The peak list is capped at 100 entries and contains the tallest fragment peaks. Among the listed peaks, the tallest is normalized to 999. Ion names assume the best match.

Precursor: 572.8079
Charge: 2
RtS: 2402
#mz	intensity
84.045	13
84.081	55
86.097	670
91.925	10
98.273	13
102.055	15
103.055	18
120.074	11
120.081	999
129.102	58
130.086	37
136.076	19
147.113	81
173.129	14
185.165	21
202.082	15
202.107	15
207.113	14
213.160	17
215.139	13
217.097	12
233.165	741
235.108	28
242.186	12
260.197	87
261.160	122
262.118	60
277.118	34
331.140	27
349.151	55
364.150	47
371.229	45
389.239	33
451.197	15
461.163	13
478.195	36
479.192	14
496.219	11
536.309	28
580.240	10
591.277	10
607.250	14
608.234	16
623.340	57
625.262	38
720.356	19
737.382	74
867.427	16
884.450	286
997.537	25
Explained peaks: 84.05 (immonium E-H2O), 84.08 (immonium K-NH3), 86.10 (immonium L/I), 102.06 (immonium E), 120.08 (immonium F), 129.10 (y1-H2O), 130.09 (y1-NH3), 147.11 (y1), 202.08 (int. NS), 207.11 (int. SF-CO), 217.10 (int. SF-H2O), 233.17 (a2), 235.11 (int. SF), 242.19 (y2-H2O), 260.20 (y2), 261.16 (b2), 262.12 (int. FN), 277.12 (int. FE), 331.14 (int. FNS-H2O), 349.15 (int. FNS), 364.15 (int. SFE), 371.23 (y3-H2O), 389.24 (y3), 478.20 (int. NSFE), 496.22 (int. FNSF), 536.31 (y4), 623.34 (y5), 720.36 (y6-NH3), 737.38 (y6), 867.43 (y7-NH3), 884.45 (y7), 997.54 (y8)
Leading candidate: FIFNSFEIK
Reliability: 99%
PTMs: none
Chemical formula: C57H81N11O14
Monoisotopic mass: 1143.5964 Da
Mass error: +4.2 ppm
Intensity explained: 93%
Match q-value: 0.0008
Precursor neutral mass: 1143.601 Da
Residues whose order the peaks leave open: none

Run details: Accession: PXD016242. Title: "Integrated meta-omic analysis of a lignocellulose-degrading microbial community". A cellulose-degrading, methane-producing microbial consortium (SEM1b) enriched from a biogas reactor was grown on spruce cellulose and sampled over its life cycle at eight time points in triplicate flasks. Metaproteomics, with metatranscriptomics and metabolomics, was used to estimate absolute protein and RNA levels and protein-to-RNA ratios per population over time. Sample conditions: organism: SEM1b microbial consortium (Ruminiclostridium thermocellum, Coprothermobacter proteolyticus, Methanothermobacter thermautotrophicus and others); material: cells from culture; medium: spruce cellulose medium; time: 13 h. Enzyme: trypsin. Measured on Q Exactive (HCD).